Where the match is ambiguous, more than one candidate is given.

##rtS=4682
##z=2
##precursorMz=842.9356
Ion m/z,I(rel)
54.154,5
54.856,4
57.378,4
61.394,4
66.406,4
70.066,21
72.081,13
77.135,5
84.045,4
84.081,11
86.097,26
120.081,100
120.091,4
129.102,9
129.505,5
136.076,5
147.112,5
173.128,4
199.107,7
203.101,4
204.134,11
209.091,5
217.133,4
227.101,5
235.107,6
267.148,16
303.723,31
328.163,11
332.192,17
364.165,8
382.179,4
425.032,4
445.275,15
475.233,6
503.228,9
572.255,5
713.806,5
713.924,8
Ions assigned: 120.081 imm(F), 86.097 imm(L/I), 70.066 imm(P), 332.192 y4, 445.275 y5, 84.081 imm(K-NH3), 204.134 y2, 503.228 b4-H2O, 129.102 y1-H2O, 199.107 a2, 235.107 int(FS), 147.112 y1, 209.091 b2-H2O, 227.101 b2, 84.045 imm(E-H2O)
Peptide: EPFFSFLGDSILGAGK - 90%
Molecular formula: C80H117N17O23
Monoisotopic mass: 1683.8508 Da
Precursor error: +3.5 ppm
Explained intensity: 60%
Bond coverage: 5 of 15
From protein: CNT family concentrative nucleoside transporter (FTRO_0041550, A0A3F3HG70)
Taxon: Fructobacillus tropaeoli

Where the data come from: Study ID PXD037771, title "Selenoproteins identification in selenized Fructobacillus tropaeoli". In terms of species, the sample is from Fructobacillus tropaeoli. Sample conditions: strain: CRL 2034; material: cell-free extract; medium: MRSf; time: 24 h growth; extract: size-exclusion chromatography selenium peak fraction, trypsin digest. Enzyme: trypsin. MS/MS on Q Exactive HF, fragmentation by HCD.